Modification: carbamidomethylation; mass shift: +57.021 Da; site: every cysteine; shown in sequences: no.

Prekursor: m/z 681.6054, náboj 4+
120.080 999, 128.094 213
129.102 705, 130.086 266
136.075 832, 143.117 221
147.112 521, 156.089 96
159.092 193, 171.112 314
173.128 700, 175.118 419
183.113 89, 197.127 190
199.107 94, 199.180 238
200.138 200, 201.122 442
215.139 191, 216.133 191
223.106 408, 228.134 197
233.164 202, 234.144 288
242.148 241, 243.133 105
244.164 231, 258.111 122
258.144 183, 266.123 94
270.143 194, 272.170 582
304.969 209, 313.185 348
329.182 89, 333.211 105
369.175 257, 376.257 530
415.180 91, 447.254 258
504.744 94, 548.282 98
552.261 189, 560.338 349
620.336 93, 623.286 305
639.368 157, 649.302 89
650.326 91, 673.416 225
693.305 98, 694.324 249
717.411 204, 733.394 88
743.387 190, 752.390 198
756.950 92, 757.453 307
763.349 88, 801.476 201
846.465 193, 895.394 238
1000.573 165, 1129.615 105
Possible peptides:
1. AGHQSAAASNLSGLSLQEAQQILNVSK isolated at M+1 | very high
Mods: none
Molecular formula: C114H192N36O41
Monoisotopic mass: 2721.4046 Da
Intensity explained: 30%
Backbone bonds with an ion: 14 of 26
Observed mass: 2722.392 Da (M+1 peak)
Order taken from the database: A1-H3, Q4-A7, S9-N10, S12-Q17, A19-Q20
Fragment assignments: y1-H2O = 129.102 | y1-NH3 = 130.086 | y1 = 147.112 | y2-H2O = 216.133 | y2 = 234.144 | internal-LSG = 258.144 | b3 = 266.123 | internal-SLQ = 329.182 | y3 = 333.211 | y4 = 447.254 | b11^2 = 504.744 | y5 = 560.338 | y11-H2O^2 = 620.336 | b7 = 623.286 | y6 = 673.416 | b8 = 694.324 | b9-H2O = 763.349 | y7 = 801.476 | b10 = 895.394 | y9 = 1000.573 | y10 = 1129.615

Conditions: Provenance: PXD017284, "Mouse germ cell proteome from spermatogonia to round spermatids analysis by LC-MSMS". Sample species: Mus musculus. The sample: material: male germ cells; fraction: fraction 4. Proteins were cut into peptides with trypsin. Acquisition details: instrument Q Exactive HF, fragmentation HCD.